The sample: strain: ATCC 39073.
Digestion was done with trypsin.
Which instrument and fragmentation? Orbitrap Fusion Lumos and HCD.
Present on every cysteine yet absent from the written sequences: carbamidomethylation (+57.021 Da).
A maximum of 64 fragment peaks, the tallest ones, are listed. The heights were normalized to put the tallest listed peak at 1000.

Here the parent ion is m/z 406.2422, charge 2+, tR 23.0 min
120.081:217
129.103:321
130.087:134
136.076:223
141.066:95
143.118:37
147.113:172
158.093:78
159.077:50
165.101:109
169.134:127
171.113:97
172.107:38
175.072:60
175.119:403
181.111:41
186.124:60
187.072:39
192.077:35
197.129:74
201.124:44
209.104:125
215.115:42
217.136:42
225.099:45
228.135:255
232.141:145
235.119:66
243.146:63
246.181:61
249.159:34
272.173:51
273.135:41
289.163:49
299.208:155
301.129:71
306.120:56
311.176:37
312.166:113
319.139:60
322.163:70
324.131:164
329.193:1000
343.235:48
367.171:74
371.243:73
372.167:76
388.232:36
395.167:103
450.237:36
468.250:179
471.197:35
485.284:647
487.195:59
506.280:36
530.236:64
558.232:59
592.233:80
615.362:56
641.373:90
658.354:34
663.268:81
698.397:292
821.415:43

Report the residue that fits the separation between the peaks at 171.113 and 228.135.
The gap equals 57.022 and corresponds to glycine (G), which has a residue mass of 57.021.

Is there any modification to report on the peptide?
Nope.

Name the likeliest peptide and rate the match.
  IGGVPVGGR (very high, 99%)

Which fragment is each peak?
143.118 a2 | 158.093 y1-NH3 | 171.113 b2 | 175.119 y1 | 215.115 y2-NH3 | 228.135 b3 | 232.141 y2 | 243.146 y5²⁺ | 289.163 y3 | 388.232 y4 | 485.284 y5 | 641.373 y7 | 698.397 y8
Likely co-fragmented peptide: ADAHYLTDPGR, charge 3, m/z 405.86; its peaks: 187.072 b2 | 329.193 y3 | 395.167 b4 | 558.232 b5 | 658.354 y6 | 821.415 y7